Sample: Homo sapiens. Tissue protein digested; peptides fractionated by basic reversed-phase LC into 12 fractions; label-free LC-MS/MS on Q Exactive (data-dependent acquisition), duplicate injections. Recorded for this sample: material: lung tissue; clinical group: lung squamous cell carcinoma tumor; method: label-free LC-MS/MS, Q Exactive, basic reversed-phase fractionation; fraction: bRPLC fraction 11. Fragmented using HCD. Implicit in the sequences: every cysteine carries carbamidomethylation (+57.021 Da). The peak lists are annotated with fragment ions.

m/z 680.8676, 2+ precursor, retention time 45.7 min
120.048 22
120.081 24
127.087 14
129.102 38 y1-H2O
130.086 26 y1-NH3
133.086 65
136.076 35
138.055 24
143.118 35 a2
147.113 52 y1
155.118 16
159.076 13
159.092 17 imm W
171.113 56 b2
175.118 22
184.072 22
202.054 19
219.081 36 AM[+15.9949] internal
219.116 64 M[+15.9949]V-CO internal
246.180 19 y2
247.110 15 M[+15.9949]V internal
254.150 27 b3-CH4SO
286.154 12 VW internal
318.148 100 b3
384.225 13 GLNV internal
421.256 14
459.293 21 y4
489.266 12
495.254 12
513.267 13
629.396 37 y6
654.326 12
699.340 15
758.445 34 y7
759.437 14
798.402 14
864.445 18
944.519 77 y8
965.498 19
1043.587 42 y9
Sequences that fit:
1. VAM[+15.9949]VWEGLNVVK (prob. 99%)
PTMs: oxidation on M3
Formula: C62H101N15O17S
Calculated monoisotopic mass: 1359.7221 Da
Precursor error: -1.0 ppm
Bond coverage: 8 of 11
Stretches of unproven order: V1-A2, G7-L8, N9-V10